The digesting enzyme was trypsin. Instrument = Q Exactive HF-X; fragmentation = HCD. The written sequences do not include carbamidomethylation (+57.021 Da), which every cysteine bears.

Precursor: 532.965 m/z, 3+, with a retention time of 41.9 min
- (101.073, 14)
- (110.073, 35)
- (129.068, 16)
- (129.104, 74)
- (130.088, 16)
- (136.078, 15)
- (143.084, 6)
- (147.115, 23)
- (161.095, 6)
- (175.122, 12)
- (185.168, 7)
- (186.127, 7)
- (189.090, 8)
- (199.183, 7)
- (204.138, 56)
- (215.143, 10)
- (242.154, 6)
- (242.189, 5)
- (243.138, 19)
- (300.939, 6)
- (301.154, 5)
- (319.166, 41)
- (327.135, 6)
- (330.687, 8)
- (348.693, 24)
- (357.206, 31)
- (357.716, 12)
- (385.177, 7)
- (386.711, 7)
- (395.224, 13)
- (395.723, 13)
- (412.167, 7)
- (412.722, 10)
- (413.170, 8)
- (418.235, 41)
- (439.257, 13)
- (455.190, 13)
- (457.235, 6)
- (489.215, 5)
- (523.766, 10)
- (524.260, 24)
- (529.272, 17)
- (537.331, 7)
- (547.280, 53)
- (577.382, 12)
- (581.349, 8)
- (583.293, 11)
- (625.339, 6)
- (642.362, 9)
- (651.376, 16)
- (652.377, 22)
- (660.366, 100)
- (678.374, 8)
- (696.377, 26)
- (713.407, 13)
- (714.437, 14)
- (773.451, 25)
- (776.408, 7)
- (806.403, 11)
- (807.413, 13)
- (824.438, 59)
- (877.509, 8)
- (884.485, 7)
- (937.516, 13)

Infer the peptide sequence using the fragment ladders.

The neutral mass calculated from the precursor m/z 532.965 and charge 3+ is 1595.873 Da.

We read the y series from the C-terminus, starting from water plus a proton (19.018):
y1 147.115: +128.097 = K
y2 204.138: +57.023 = G
y3 319.166: +115.028 = D
y4 418.235: +99.069 = V
y5 547.280: +129.045 = E
y6 660.366: +113.086 = L/I
y7 773.451: +113.085 = L/I
From: last y ion; to: whole peptide (MH+); difference: 823.43 = an unresolved gap

Reading the b ions from the N-terminus, with a proton (1.007) as the start:
b 129.068: +128.061 = perhaps Q, or A + G (order unknown)
b 242.154: +113.086 = L/I
b 581.349: +339.195 = an unresolved gap
b 696.377: +115.028 = D
b 824.438: +128.061 = Q
b 937.516: +113.078 = L/I

Sequence with mass gaps: <gap 128.061>L<gap 339.195>DQLLEVDGK. L stands for leucine or isoleucine, which have the same mass.

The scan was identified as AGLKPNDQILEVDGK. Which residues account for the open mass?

128.061: AG, 128.059 by calculation
339.195: KPN, 339.191 by calculation
Its calculated mass is 1595.852 Da, and the precursor gives 1595.873.

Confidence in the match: confident
Peak annotations:
* 147.115 = y1
* 204.138 = y2
* 319.166 = y3
* 418.235 = y4
* 547.280 = y5
* 660.366 = y6
* 330.687 = y6++
* 773.451 = y7
* 678.374 = y12++
* 129.068 = b2
* 242.154 = b3
* 581.349 = b6
* 696.377 = b7
* 348.693 = b7++
* 824.438 = b8
* 412.722 = b8++
* 937.516 = b9
* 129.104 = y1-H2O
* 130.088 = y1-NH3
* 186.127 = y2-H2O
* 301.154 = y3-H2O
* 529.272 = y5-H2O
* 884.485 = y8-NH3
* 807.413 = b8-NH3
* 101.073 = a2
* 215.143 = int(LE-CO)
* 242.189 = int(LK)
* 243.138 = int(LE)
* 327.135 = int(PND)
* 457.235 = int(LEVD)